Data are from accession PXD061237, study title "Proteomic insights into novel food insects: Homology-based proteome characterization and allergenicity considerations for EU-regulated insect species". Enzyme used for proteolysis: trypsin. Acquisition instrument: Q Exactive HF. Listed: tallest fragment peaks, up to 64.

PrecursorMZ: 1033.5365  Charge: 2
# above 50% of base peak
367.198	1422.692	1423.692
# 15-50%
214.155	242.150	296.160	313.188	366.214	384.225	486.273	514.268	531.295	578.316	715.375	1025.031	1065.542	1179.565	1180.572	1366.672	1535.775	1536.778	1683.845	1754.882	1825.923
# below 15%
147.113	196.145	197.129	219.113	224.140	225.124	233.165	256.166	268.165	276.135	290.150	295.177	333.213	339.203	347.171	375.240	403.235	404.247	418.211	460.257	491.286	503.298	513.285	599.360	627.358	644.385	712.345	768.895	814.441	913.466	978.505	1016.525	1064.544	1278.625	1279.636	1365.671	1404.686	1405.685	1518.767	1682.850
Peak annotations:
y1	147.113
y3	333.213
y4	404.247
y5	491.286
y6	578.316
y7	715.375
y8	814.441
y10	1064.544
y11	1179.565
y12	1278.625
y13	1365.671
y14	1422.692
y15	1535.775
y16	1682.850
b2	242.150
b3	313.188
b4	384.225
b5	531.295
b6	644.385
y14-H2O	1404.686
b2-H2O	224.140
b2-NH3	225.124
b3-H2O	295.177
b3-NH3	296.160
b4-H2O	366.214
b4-NH3	367.198
b5-H2O	513.285
b5-NH3	514.268
b6-NH3	627.358
a2	214.155
a5	503.298
parent-NH3(2+)	1025.031
int(AF)	219.113
int(LAA)	256.166
int(AAF)	290.150
int(LAAF)	403.235
y10+i	1065.542
y11+i	1180.572
y14-H2O+i	1405.685
Best candidate: QLAAFIGSVDSYVHSSASVK
Probability correct: 0.99
Could also be: none in contention
PTMs: none
Formula: C92H144N24O30
Error: +5.0 ppm
Share of listed intensity explained: 65%
Bond coverage: 16 of 19
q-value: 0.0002
Measured neutral mass: 2065.058 Da